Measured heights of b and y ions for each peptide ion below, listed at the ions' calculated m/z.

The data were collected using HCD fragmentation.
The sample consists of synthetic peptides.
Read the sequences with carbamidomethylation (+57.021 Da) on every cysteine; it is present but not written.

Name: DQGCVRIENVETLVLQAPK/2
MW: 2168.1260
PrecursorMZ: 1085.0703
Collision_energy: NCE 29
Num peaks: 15
147.113 147 y1
244.166 999 y2
315.203 353 y3
443.261 176 y4
556.345 206 y5
670.875 176 y12 2+
701.325 323 b12 2+
757.867 264 b13 2+
807.401 264 b14 2+
863.943 88 b15 2+
869.545 59 y8
963.491 235 b17 2+
1027.557 793 y18 2+
1300.595 59 b11
1340.742 411 y12

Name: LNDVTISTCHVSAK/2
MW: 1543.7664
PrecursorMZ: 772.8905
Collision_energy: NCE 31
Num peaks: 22
147.113 143 y1
218.150 41 y2
228.134 245 b2
305.182 184 y3
343.161 999 b3
404.250 102 y4
442.230 102 b4
445.213 41 y8 2+
541.309 102 y5
543.277 82 b5
552.279 82 y10 2+
601.814 61 y11 2+
659.327 82 y12 2+
701.340 143 y6
716.348 102 y13 2+
802.388 184 y7
889.420 877 y8
1002.504 367 y9
1103.551 918 y10
1202.620 122 y11
1240.599 41 b11
1317.647 163 y12

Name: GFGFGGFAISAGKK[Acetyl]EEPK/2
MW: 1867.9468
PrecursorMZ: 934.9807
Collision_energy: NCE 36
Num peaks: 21
147.113 120 y1
205.097 470 b2
244.166 669 y2
262.119 759 b3
373.208 40 y3
409.187 40 b4
466.208 40 b5
502.251 150 y4
508.275 90 y9 2+
672.356 330 y5
741.336 40 b8
800.451 140 y6
804.425 30 y15 2+
857.473 340 y7
928.510 310 y8
1015.542 999 y9
1128.626 440 y10
1199.663 420 y11
1346.731 90 y12
1403.753 100 y13
1460.774 250 y14

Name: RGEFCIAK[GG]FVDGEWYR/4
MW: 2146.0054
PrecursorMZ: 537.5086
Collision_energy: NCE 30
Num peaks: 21
175.119 230 y1
245.624 40 b4 2+
262.634 90 y3 2+
325.639 160 b5 2+
338.182 380 y2
343.172 340 b3
382.181 70 b6 2+
490.241 559 b4
524.262 979 y3
650.271 999 b5
653.304 140 y4
657.317 370 y9 2+
658.305 90 b15 3+
692.836 340 y10 2+
710.326 460 y5
749.378 190 y11 2+
763.356 390 b6
825.353 569 y6
834.393 210 b7
924.421 280 y7
1071.489 420 y8

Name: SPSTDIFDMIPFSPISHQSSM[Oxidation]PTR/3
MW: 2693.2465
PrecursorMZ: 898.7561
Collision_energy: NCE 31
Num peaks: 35
175.119 170 y1
185.092 330 b2
272.124 120 b3
373.172 50 b4
373.219 140 y3
480.222 80 y8 2+
488.199 519 b5
520.255 40 y4
523.738 100 y9 2+
601.283 190 b6
607.287 60 y5
628.806 320 y11 2+
672.322 250 y12 2+
694.319 140 y6
745.856 40 y13 2+
748.351 60 b7
794.383 999 y14 2+
822.377 160 y7
850.925 110 y15 2+
863.378 110 b8
916.445 30 y16 2+
959.436 130 y8
973.959 80 y17 2+
994.419 90 b9
1046.468 150 y9
1047.493 240 y18 2+
1104.035 20 y19 2+
1107.503 70 b10
1159.552 30 y10
1161.548 50 y20 2+
1255.588 20 y22 2+
1256.605 230 y11
1343.637 90 y12
1490.706 30 y13
1587.758 300 y14

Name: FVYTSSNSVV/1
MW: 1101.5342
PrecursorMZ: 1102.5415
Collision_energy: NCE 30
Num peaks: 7
247.144 999 b2
410.207 509 b3
511.255 440 b4
598.287 70 b5
685.319 150 b6
693.341 150 y7
886.394 230 b8

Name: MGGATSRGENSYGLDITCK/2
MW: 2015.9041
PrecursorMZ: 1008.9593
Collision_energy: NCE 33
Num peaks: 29
147.113 150 y1
246.091 80 b3
307.143 909 y2
408.191 999 y3
521.275 509 y4
634.770 90 b13 2+
636.302 330 y5
661.309 90 b7
691.312 30 b14 2+
748.825 400 b15 2+
805.367 30 b16 2+
806.408 220 y7
847.373 180 b9
850.899 20 y15 2+
855.891 80 b17 2+
914.928 40 y17 2+
943.439 40 y18 2+
961.416 170 b10
969.471 70 y8
1048.448 170 b11
1056.503 60 y9
1170.546 40 y10
1211.511 240 b12
1268.532 200 b13
1356.610 20 y12
1381.616 240 b14
1496.643 839 b15
1609.728 180 b16
1710.775 90 b17

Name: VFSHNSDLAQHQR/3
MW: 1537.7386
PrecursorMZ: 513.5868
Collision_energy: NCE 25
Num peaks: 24
175.119 50 y1
220.622 20 y3 2+
247.144 120 b2
284.651 30 y4 2+
303.178 70 y2
320.170 70 y5 2+
334.176 30 b3
376.712 240 y6 2+
394.172 30 b7 2+
440.236 140 y3
450.714 20 b8 2+
477.741 20 y8 2+
486.233 20 b9 2+
534.763 150 y9 2+
568.295 160 y4
603.292 210 y10 2+
639.332 90 y5
646.808 999 y11 2+
682.821 30 b12 2+
720.342 260 y12 2+
752.416 20 y6
787.337 150 b7
900.421 80 b8
1068.518 20 y9

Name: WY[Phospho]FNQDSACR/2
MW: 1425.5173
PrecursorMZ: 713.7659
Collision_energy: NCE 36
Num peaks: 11
175.119 490 y1
335.150 90 y2
406.187 80 y3
430.116 420 b2
493.219 689 y4
577.185 90 b3
608.246 220 y5
736.304 290 y6
850.347 569 y7
997.416 999 y8
1240.445 350 y9

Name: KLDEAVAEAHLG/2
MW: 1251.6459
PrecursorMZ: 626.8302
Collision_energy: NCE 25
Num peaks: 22
189.123 50 y2
242.186 70 b2
326.182 120 y3
357.213 70 b3
397.219 100 y4
428.724 10 b8 2+
486.256 30 b4
526.262 50 y5
532.772 999 b10 2+
557.293 50 b5
589.314 539 b11 2+
597.299 130 y6
656.361 100 b6
696.367 70 y7
727.398 40 b7
767.405 70 y8
856.441 100 b8
896.447 70 y9
927.478 250 b9
1011.474 180 y10
1064.537 50 b10
1124.558 110 y11